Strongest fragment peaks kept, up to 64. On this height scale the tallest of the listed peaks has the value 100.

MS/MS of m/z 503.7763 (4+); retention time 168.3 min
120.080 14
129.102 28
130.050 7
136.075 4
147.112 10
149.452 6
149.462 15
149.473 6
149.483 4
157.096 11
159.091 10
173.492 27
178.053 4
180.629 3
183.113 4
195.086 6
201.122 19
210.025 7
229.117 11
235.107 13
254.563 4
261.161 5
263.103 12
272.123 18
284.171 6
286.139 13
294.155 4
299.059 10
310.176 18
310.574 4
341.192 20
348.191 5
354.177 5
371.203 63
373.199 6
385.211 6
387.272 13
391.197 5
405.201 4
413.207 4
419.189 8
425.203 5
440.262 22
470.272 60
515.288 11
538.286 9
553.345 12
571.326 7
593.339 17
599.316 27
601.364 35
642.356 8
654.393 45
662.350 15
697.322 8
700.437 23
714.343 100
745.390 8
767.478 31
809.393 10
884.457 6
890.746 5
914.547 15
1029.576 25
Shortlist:
1) RVDVEDLGVDFLTIVGHK (near certain)
Formula: C90H146N24O28; Calculated mass: 2011.0738 Da; Error: +1.1 ppm; Backbone bonds with an ion: 15 of 17; From protein: Selenocysteine lyase (Scly, Q9JLI6); Precursor neutral mass: 2011.076 Da; Order not fixed by the main ion series: R1-D3
Matched peaks: {"b(2)-NH3++": 120.080, "y(1)-H2O": 129.102, "y(1)": 147.112, "int GV": 157.096, "int GH": 195.086, "int VE-CO": 201.122, "int VE": 229.117, "int DF-CO": 235.107, "int FL": 261.161, "int DF": 263.103, "int GVD": 272.123, "y(2)": 284.171, "int DLG": 286.139, "int VGH": 294.155, "y(3)": 341.192, "b(3)-NH3": 354.177, "b(3)": 371.203, "int DLGV": 385.211, "y(4)": 440.262, "b(4)": 470.272, "y(9)++": 515.288, "y(5)": 553.345, "y(11)++": 593.339, "b(5)": 599.316, "y(6)": 654.393, "b(6)-NH3": 697.322, "b(6)": 714.343, "y(7)": 767.478, "b(8)": 884.457, "y(8)": 914.547, "y(9)": 1029.576}

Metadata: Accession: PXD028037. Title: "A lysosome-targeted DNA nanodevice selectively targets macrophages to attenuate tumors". The sample material stems from Mus musculus. The sample was digested using trypsin. The instrument was Orbitrap Fusion Lumos, and the fragmentation method was HCD.